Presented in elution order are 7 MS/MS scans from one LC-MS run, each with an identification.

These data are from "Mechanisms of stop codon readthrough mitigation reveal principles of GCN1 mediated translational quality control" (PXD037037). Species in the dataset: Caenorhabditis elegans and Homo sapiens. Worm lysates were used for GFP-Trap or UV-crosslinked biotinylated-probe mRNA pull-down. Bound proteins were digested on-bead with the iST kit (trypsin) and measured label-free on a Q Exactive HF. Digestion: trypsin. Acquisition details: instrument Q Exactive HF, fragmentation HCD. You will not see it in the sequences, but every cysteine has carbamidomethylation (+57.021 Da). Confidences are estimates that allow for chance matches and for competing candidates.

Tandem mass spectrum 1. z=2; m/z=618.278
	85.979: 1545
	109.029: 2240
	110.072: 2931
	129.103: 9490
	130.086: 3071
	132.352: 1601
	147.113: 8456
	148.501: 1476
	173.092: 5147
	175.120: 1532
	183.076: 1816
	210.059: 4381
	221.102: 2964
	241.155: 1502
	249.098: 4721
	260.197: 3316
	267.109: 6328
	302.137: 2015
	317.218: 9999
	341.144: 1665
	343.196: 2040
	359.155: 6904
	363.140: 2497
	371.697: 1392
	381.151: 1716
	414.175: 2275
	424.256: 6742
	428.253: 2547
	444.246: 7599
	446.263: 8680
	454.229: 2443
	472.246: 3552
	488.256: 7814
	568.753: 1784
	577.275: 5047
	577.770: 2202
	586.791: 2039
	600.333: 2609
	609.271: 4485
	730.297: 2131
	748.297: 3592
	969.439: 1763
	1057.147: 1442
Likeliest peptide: EHNTHEPPM[Oxidation]K - high, 90%
Monoisotopic mass: 1234.5401 Da; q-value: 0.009; Order not shown by the fragments: E1-H2, T4-E6, P7-M9
Interpreted peaks: 129.103 is y1-18, 147.113 is y1, 488.256 is y4, 424.256 is y4-64, 267.109 is b2, 249.098 is b2-18, 609.271 is precursor-18^2+, 748.297 is b6, 130.086 is y1-17, 110.072 is immonium H, 363.140 is b3-18, 414.175 is b7-18^2+, 730.297 is b6-18, 969.439 is y8, 381.151 is b3

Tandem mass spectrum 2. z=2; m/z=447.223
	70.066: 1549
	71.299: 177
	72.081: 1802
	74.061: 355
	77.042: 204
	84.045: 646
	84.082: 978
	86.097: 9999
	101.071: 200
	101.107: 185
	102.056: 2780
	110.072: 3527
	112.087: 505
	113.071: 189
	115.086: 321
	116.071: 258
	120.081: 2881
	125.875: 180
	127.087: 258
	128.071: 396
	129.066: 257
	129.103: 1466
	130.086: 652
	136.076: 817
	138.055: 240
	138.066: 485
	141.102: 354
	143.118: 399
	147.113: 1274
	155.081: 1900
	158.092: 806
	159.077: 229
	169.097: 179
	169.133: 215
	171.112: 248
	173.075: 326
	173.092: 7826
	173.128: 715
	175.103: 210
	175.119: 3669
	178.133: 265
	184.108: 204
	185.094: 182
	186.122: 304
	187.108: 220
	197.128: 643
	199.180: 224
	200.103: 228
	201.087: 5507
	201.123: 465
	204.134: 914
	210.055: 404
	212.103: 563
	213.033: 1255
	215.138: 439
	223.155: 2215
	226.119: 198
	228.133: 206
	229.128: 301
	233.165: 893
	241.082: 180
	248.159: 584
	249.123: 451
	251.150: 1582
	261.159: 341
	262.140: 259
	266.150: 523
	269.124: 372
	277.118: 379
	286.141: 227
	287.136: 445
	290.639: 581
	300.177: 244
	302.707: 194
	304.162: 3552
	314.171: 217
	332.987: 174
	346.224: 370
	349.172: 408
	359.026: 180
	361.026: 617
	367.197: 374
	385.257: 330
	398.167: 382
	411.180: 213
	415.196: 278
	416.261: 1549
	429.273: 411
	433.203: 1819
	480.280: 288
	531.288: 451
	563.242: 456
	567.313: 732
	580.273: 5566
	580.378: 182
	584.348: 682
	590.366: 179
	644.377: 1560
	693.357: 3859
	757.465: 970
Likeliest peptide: AEIFEER - very high, 98%
Monoisotopic mass: 892.4290 Da; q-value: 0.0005; Order not shown by the fragments: A1-E2
Interpreted peaks: 86.097 is immonium L/I, 173.092 is a2, 580.273 is y4, 201.087 is b2, 693.357 is y5, 175.119 is y1, 304.162 is y2, 120.081 is immonium F, 102.056 is immonium E, 433.203 is y3, 233.165 is internal IF-28, 158.092 is y1-17, 84.045 is immonium E-18, 290.639 is y4^2+, 112.087 is immonium R-17, 563.242 is y4-17, 249.123 is internal FE-28, 287.136 is y2-17, 277.118 is internal FE, 261.159 is internal IF, 415.196 is y3-18, 314.171 is b3

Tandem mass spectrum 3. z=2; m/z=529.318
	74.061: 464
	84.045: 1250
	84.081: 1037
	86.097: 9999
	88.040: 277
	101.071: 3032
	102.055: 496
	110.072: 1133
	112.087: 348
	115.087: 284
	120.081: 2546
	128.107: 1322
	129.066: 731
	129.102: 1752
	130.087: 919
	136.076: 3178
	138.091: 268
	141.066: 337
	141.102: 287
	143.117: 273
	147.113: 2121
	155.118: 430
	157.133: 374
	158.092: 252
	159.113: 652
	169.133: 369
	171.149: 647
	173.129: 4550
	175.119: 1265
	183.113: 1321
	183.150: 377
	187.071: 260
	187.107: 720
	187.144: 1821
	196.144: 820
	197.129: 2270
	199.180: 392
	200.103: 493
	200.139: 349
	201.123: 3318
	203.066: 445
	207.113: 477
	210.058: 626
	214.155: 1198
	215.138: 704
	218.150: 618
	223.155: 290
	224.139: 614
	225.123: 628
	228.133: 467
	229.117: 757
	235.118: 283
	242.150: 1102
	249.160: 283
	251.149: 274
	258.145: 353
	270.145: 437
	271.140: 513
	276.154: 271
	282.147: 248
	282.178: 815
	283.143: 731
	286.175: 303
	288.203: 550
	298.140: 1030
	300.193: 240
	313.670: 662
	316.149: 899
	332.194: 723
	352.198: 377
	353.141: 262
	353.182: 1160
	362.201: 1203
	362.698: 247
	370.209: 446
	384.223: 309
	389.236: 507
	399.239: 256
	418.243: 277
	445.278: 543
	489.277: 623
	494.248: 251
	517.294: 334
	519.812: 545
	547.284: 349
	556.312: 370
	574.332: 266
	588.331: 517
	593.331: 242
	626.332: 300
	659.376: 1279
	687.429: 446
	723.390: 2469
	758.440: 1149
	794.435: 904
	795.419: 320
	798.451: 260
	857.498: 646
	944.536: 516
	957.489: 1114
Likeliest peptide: ISVVAAQLEK - very high, 99%
Monoisotopic mass: 1056.6179 Da; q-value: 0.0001; Order not shown by the fragments: none
Interpreted peaks: 86.097 is immonium L/I, 173.129 is a2, 201.123 is b2, 101.071 is immonium Q, 147.113 is y1, 129.102 is y1-18, 183.113 is b2-18, 659.376 is y6, 84.045 is immonium E-18, 758.440 is y7, 242.150 is internal VAA, 84.081 is immonium K-17, 130.087 is y1-17, 282.178 is b3-18, 857.498 is y8, 588.331 is y5, 944.536 is y9, 271.140 is internal AAQ, 389.236 is y3, 102.055 is immonium E, 370.209 is internal VAAQ, 258.145 is y2-18, 517.294 is y4, 384.223 is internal AAQL, 286.175 is internal SVV, 276.154 is y2, 300.193 is b3

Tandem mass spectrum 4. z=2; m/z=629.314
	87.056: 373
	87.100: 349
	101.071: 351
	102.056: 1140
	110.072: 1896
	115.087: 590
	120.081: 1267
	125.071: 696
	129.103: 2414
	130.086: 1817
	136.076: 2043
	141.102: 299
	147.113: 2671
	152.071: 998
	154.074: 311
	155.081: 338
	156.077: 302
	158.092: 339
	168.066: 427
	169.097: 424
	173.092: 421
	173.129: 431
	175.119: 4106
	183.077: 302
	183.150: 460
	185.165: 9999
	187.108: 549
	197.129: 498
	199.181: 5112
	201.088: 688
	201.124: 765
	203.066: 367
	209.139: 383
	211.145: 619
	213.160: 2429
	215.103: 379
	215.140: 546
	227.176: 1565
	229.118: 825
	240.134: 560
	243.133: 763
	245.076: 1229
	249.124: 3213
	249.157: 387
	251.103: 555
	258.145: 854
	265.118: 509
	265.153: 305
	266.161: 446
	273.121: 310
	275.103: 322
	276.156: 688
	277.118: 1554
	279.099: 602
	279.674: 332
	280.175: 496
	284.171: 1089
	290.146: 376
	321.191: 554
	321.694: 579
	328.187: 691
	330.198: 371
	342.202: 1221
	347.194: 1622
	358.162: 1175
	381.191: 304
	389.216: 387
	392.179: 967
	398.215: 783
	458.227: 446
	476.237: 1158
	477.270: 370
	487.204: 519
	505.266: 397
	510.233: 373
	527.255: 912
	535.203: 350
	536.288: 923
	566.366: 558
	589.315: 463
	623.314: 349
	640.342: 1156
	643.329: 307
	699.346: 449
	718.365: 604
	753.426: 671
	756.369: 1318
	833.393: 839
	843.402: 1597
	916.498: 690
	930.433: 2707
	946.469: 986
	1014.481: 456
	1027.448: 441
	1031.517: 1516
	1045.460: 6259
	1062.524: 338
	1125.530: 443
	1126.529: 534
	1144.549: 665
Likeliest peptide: LVDSSGYFVDR - very high, 99%
Monoisotopic mass: 1256.6037 Da; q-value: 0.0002; Order not shown by the fragments: L1-V2
Interpreted peaks: 185.165 is a2, 1045.460 is y9, 175.119 is y1, 930.433 is y8, 213.160 is b2, 136.076 is immonium Y, 843.402 is y7, 756.369 is y6, 120.081 is immonium F, 536.288 is y4, 328.187 is b3, 1126.529 is y10-18, 699.346 is y5, 1027.448 is y9-18, 389.216 is y3, 290.146 is y2, 158.092 is y1-17, 273.121 is y2-17
Probably co-isolated: IIDYLIENHK, 2+, precursor 629.35. Ions: 147.113 is y1, 227.176 is b2, 284.171 is y2, 342.202 is b3, 398.215 is y3, 505.266 is b4, 527.255 is y4, 640.342 is y5, 753.426 is y6, 1031.517 is y8

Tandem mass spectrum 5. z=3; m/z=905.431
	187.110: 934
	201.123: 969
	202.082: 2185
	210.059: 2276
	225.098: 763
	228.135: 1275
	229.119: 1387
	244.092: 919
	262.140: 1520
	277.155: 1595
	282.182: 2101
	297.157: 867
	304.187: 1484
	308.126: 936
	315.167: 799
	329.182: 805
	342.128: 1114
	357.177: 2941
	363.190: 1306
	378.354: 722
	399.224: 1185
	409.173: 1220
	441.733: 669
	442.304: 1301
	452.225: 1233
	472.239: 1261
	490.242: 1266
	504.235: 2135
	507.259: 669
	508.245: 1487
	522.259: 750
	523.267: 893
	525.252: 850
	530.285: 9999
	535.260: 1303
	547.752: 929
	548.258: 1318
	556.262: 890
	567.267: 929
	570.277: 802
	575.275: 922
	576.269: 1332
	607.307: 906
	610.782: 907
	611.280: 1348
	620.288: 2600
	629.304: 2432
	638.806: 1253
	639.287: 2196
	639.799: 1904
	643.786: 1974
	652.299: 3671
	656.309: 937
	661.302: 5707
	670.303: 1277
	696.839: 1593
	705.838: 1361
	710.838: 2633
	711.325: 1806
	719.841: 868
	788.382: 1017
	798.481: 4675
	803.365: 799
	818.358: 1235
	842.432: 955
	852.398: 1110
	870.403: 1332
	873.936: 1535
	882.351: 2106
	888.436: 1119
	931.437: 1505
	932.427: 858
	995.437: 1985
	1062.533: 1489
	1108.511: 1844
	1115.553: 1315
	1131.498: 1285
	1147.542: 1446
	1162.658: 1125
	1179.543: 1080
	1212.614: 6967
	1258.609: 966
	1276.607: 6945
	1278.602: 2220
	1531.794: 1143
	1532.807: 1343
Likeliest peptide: NSLHM[Oxidation]GTIHSGSTVPAILNEM[Oxidation]ETDK - very high, 99%
Monoisotopic mass: 2713.2687 Da; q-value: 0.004; Order not shown by the fragments: N1-S2, M5-I8, S12-T13, N19-E22, D24-K25
Interpreted peaks: 1212.614 is y11-64, 1276.607 is y11, 661.302 is b13-18^2+, 357.177 is internal LNE, 710.838 is b14-18^2+, 202.082 is b2, 504.235 is b9^2+, 882.351 is y7, 282.182 is internal PAI, 995.437 is y8, 1108.511 is y9, 711.325 is b14-17^2+, 262.140 is y2, 931.437 is y8-64, 611.280 is b12-17^2+, 576.269 is b11^2+, 870.403 is b8, 1115.553 is y10-64, 363.190 is y3, 535.260 is b5-64, 670.303 is b13^2+, 638.806 is y11^2+, 452.225 is b4, 852.398 is b8-18, 1179.543 is y10, 1258.609 is y11-18, 547.752 is b10^2+, 567.267 is b11-18^2+, 610.782 is b12-18^2+, 719.841 is b14^2+, 297.157 is b3-18, 315.167 is b3

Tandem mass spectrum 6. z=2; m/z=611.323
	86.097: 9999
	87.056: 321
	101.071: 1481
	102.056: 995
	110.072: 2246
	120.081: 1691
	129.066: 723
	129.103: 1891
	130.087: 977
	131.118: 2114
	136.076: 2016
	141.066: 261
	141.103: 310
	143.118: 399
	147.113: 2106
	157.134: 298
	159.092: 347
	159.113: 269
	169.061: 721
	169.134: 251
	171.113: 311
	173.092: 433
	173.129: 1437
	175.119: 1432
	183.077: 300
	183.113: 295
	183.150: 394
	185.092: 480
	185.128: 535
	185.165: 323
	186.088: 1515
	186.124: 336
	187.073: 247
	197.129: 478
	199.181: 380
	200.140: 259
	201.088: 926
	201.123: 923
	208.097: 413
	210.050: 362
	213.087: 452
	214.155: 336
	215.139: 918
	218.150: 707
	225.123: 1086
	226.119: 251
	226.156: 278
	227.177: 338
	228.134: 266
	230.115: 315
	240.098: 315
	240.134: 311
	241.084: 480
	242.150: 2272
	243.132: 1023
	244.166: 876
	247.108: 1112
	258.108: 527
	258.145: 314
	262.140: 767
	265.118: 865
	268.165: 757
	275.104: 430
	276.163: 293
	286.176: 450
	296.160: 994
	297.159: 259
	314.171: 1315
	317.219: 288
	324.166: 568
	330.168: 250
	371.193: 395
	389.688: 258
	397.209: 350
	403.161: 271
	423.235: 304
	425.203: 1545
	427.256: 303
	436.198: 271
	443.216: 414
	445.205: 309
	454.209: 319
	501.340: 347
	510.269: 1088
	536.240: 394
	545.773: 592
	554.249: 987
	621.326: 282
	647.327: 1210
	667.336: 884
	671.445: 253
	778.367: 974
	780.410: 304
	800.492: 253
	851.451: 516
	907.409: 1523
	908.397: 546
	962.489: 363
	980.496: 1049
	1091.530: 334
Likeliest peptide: LQEALLEYDK - very high, 99%
Monoisotopic mass: 1220.6289 Da; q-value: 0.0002; Order not shown by the fragments: L1-Q2
Interpreted peaks: 86.097 is immonium L/I, 242.150 is b2, 147.113 is y1, 136.076 is immonium Y, 129.103 is y1-18, 425.203 is y3, 101.071 is immonium Q, 314.171 is internal EAL, 225.123 is b2-17, 980.496 is y8, 102.056 is immonium E, 296.160 is internal EAL-18, 554.249 is y4, 130.087 is y1-17, 667.336 is y5, 262.140 is y2, 545.773 is y9-18^2+, 851.451 is y7, 371.193 is b3, 536.240 is y4-18, 962.489 is y8-18, 214.155 is a2, 1091.530 is y9-17, 780.410 is y6, 427.256 is internal EALL

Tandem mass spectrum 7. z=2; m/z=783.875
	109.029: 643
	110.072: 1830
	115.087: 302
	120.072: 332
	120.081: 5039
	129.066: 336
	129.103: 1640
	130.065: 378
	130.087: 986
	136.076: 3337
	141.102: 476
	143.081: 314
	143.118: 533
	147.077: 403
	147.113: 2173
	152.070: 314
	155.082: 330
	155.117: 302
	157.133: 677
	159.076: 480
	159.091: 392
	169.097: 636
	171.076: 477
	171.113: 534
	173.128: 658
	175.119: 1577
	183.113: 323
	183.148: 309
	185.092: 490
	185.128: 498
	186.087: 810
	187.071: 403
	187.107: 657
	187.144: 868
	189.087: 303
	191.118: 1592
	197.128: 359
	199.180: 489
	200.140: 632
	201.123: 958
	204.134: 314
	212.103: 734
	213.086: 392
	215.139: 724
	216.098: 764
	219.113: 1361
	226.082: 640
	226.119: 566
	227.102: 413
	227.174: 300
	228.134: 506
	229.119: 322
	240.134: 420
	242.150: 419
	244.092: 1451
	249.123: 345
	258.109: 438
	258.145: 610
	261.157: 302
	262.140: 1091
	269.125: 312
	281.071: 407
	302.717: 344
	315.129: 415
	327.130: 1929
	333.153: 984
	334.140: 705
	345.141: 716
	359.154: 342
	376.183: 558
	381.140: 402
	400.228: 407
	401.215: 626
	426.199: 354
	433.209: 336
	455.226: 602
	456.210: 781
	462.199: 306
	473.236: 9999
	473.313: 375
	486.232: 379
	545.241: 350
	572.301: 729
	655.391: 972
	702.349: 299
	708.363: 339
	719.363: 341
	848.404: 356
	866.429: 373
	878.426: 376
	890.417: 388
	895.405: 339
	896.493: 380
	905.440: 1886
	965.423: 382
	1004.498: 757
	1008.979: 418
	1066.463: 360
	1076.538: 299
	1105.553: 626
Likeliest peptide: FANETVGEFVPNDK - very high, 99%
Monoisotopic mass: 1565.7362 Da; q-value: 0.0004; Order not shown by the fragments: F1-A2
Interpreted peaks: 473.236 is y4, 120.081 is immonium F, 147.113 is y1, 327.130 is internal PND, 905.440 is y8, 129.103 is y1-18, 191.118 is a2, 244.092 is internal NE, 219.113 is b2, 262.140 is y2, 130.087 is y1-17, 333.153 is b3, 201.123 is internal TV, 186.087 is internal AN, 456.210 is y4-17, 216.098 is internal NE-28, 1004.498 is y9, 212.103 is internal PN, 572.301 is y5, 345.141 is internal NET, 334.140 is internal GEF, 173.128 is internal TV-28, 226.082 is internal NE-18, 1105.553 is y10, 258.145 is internal TVG, 455.226 is y4-18, 376.183 is y3, 159.076 is internal GE-28, 240.134 is internal TVG-18, 315.129 is internal ANE, 187.071 is internal GE, 197.128 is internal VP, 848.404 is y7, 426.199 is internal VPND, 545.241 is b5-18, 359.154 is y3-17, 719.363 is y6, 433.209 is internal VGEF, 183.113 is internal TV-18, 462.199 is b4, 702.349 is y6-17